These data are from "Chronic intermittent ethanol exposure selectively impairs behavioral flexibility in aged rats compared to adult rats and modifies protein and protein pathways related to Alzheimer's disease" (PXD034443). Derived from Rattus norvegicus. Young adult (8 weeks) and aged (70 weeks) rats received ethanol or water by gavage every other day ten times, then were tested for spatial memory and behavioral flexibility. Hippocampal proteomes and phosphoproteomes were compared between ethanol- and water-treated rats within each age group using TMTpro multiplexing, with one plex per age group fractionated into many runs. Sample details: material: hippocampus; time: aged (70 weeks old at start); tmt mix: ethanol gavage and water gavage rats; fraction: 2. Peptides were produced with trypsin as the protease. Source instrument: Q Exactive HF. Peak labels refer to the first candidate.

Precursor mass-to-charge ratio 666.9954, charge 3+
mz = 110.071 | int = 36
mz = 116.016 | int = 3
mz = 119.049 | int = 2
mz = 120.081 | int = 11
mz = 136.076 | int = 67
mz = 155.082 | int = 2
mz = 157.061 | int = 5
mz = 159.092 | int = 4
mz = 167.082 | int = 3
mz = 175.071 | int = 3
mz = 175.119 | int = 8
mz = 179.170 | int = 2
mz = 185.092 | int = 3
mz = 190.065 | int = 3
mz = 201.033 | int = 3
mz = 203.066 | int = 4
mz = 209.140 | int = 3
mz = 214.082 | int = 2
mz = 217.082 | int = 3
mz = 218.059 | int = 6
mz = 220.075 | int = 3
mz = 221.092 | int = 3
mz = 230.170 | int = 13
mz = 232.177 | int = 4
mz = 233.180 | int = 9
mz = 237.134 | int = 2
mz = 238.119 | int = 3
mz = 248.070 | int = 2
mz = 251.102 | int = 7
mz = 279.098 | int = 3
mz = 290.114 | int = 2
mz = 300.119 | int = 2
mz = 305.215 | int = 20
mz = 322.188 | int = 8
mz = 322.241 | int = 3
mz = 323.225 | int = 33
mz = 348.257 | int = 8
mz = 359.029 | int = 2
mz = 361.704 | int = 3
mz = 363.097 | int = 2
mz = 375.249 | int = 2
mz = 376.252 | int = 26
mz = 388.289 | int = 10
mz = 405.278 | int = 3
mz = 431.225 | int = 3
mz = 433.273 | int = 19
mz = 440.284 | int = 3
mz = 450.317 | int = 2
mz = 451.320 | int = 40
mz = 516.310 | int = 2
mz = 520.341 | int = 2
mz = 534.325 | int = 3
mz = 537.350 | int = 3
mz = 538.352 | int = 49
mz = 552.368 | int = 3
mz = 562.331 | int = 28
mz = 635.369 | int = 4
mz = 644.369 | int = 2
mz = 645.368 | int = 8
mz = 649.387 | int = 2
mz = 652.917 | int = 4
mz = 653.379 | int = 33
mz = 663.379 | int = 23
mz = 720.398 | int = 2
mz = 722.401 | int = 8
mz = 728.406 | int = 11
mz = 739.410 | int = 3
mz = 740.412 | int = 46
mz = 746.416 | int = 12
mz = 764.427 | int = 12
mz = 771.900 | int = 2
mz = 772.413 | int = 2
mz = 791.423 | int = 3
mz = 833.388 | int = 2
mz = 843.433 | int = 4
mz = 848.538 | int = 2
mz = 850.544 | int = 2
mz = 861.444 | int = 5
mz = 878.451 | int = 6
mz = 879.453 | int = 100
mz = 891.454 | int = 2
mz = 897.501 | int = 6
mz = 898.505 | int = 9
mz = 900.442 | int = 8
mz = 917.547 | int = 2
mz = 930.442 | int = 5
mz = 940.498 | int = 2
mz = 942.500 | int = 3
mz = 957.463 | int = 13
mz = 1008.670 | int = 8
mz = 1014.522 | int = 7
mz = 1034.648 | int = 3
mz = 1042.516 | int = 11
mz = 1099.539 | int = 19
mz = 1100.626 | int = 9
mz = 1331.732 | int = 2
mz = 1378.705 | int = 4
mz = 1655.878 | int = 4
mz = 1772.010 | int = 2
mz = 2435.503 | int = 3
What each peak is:
| m/z | ion |
|---|---|
| 451.320 | y1 +K(tmtpro) |
| 538.352 | y2 +S |
| 653.379 | y3 +D |
| 740.412 | y4 +S |
| 900.442 | y5 +C(cam) |
| 957.463 | y6 +G |
| 376.252 | b1 +(tmtpro)-A |
| 562.331 | b2 +W |
| 663.379 | b3 +T |
| 764.427 | b4 +T |
| 879.453 | b5 +D |
| 1042.516 | b6 +Y |
| 1099.539 | b7 +G |
| 520.341 | y2-H2O |
| 635.369 | y3-H2O |
| 722.401 | y4-H2O |
| 361.704 | y4-H2O^2+ |
| 645.368 | b3-H2O |
| 746.416 | b4-H2O |
| 861.444 | b5-H2O |
| 348.257 | a1 |
| 1014.522 | a6 |
| 175.071 | int SD-CO |
| 190.065 | int GC(cam)-CO |
| 203.066 | int SD |
| 217.082 | int TD |
| 218.059 | int GC(cam) |
| 220.075 | int C(cam)S-CO |
| 221.092 | int YG |
| 248.070 | int C(cam)S |
| 251.102 | int DY-CO |
| 279.098 | int DY |
| 363.097 | int C(cam)SD |
| 136.076 | imm Y |
| 159.092 | imm W |
| 305.215 | tag ion |
Top hit: (tmtpro)-AWTTDYGC(cam)SDSK(tmtpro)
Confidence: 99%
Modifications: a TMTpro tag on the N-terminus, carbamidomethylation on C8 and a TMTpro tag on K12
Molecular formula: C74[13C]14H133N17[15N]4O29S
Error: -0.3 ppm
Share of listed intensity explained: 64%
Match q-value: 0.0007
Protein match: Prolyl endopeptidase (Prep, O70196)
Measured neutral mass: 1997.964 Da
Stretches of unproven order: none